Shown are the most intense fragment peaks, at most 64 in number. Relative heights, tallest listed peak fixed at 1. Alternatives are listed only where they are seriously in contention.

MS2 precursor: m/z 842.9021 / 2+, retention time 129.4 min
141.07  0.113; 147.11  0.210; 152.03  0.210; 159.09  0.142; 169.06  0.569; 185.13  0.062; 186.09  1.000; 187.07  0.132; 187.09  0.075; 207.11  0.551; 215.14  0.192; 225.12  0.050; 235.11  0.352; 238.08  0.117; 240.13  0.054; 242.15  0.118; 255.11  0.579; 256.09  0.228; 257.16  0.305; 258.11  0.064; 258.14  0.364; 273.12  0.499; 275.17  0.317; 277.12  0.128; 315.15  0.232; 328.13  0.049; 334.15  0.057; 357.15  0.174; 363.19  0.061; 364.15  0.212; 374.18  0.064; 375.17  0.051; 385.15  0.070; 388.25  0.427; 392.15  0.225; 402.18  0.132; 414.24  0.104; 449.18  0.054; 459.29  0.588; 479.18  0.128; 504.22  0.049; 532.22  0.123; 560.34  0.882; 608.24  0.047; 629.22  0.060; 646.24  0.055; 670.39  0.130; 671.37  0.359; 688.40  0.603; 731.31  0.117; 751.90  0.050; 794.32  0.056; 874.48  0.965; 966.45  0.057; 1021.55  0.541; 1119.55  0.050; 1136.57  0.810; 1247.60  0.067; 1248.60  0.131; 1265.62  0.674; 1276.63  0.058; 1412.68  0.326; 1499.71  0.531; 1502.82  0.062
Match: GQSFEDFWQTALQK
Confidence in the match: 0.99
Modifications: none
Formula: C77H109N19O24
Theoretical neutral mass: 1683.7893 Da
Mass error: +0.2 ppm
Source protein: Molybdopterin oxidoreductase (B9G79_10835, A0A1Z3N9A3)
Residues: 572-585
Precursor neutral mass: 1683.790 Da
Stretches of unproven order: G1-Q2
Ion assignments:
141.07  0.113 n/a; 147.11  0.210 y1; 152.03  0.210 n/a; 159.09  0.142 immonium W; 169.06  0.569 b2-NH3; 185.13  0.062 AL internal; 186.09  1.000 b2; 187.07  0.132 n/a; 187.09  0.075 n/a; 207.11  0.551 SF-CO internal; 215.14  0.192 n/a; 225.12  0.050 n/a; 235.11  0.352 SF internal; 238.08  0.117 n/a; 240.13  0.054 n/a; 242.15  0.118 LQ internal; 255.11  0.579 b3-H2O; 256.09  0.228 b3-NH3; 257.16  0.305 y2-H2O; 258.11  0.064 n/a; 258.14  0.364 y2-NH3; 273.12  0.499 b3; 275.17  0.317 y2; 277.12  0.128 FE internal; 315.15  0.232 WQ internal; 328.13  0.049 n/a; 334.15  0.057 FW internal; 357.15  0.174 n/a; 363.19  0.061 n/a; 364.15  0.212 SFE internal; 374.18  0.064 n/a; 375.17  0.051 n/a; 385.15  0.070 n/a; 388.25  0.427 y3; 392.15  0.225 FED internal; 402.18  0.132 b4-H2O; 414.24  0.104 n/a; 449.18  0.054 DFW internal; 459.29  0.588 y4; 479.18  0.128 SFED internal; 504.22  0.049 n/a; 532.22  0.123 n/a; 560.34  0.882 y5; 608.24  0.047 n/a; 629.22  0.060 n/a; 646.24  0.055 b6-H2O; 670.39  0.130 y6-H2O; 671.37  0.359 y6-NH3; 688.40  0.603 y6; 731.31  0.117 n/a; 751.90  0.050 n/a; 794.32  0.056 n/a; 874.48  0.965 y7; 966.45  0.057 n/a; 1021.55  0.541 y8; 1119.55  0.050 y9-NH3; 1136.57  0.810 y9; 1247.60  0.067 y10-H2O; 1248.60  0.131 y10-NH3; 1265.62  0.674 y10; 1276.63  0.058 n/a; 1412.68  0.326 y11; 1499.71  0.531 y12; 1502.82  0.062 n/a

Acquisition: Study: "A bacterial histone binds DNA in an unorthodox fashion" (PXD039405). Experimental condition: organism: Bdellovibrio bacteriovorus; material: cells; extract: whole cell extract; method: Q Exactive, HCD, 120 min gradient. The digest was prepared with trypsin. The technique used to fragment the peptides was HCD.